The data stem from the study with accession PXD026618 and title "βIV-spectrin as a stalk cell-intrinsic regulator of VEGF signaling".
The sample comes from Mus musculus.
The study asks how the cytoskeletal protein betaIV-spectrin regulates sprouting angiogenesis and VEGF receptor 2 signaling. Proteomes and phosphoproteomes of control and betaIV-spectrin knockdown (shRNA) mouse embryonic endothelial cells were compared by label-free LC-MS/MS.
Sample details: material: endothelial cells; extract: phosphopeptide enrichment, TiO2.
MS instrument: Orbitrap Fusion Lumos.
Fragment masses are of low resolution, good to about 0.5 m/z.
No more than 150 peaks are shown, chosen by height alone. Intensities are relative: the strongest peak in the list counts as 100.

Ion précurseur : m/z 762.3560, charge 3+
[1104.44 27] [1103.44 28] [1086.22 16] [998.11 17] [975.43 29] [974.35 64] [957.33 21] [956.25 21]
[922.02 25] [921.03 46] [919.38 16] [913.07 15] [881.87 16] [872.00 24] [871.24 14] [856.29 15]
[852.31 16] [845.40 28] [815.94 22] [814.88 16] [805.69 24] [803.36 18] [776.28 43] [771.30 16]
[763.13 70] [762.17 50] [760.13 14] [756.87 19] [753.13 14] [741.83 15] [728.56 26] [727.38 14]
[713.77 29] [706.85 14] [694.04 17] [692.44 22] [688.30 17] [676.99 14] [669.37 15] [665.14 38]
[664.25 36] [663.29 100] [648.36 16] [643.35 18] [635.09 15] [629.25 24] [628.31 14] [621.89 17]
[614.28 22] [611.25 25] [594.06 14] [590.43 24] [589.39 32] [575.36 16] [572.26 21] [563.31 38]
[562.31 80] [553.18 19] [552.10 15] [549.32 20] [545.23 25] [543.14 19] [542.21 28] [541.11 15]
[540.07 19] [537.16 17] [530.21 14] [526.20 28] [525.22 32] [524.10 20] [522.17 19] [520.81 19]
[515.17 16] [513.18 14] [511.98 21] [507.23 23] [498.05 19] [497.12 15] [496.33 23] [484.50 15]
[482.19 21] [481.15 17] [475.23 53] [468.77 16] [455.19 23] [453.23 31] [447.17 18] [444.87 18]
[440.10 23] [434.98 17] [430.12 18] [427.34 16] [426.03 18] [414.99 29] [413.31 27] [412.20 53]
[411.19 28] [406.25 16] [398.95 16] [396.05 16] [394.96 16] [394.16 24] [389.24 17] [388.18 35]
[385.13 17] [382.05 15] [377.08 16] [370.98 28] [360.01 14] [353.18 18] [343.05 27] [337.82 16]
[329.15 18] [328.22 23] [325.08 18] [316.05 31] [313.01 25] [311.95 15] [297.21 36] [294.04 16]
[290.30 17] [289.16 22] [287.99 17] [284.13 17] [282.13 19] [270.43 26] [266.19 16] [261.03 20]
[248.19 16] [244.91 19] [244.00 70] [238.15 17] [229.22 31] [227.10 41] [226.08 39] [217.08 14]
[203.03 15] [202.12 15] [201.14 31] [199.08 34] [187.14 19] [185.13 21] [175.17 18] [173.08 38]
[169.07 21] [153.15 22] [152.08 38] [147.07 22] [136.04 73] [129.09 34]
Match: ENVSLLAEDLEES(ph)LTSSVGGR
P(correct): 98%
PTMs: phosphorylation on S13; Chemical formula: C91H154N25O41P; Monoisotopic mass: 2284.0472 Da; Precursor error: -0.4 ppm; Intensity explained: 20%; Bond coverage: 12 of 20; Protein: Nuclear pore complex protein Nup133 (Nup133, Q8R0G9); Protein positions: 476-496; Taxon: Mus musculus
Matched peaks:
- 175.17: y_1
- 226.08: b_2-H2O
- 244.00: b_2
- 289.16: y_3
- 325.08: b_3-H2O
- 343.05: b_3
- 388.18: y_4
- 430.12: b_4
- 475.23: y_5
- 525.22: b_5-H2O
- 545.23: y_6-NH3
- 562.31: y_6
- 563.31: y_6 isotope
- 663.29: y_7
- 664.25: y_7 isotope
- 727.38: b_7
- 776.28: y_8
- 845.40: y_9-H3PO4
- 872.00: y_16++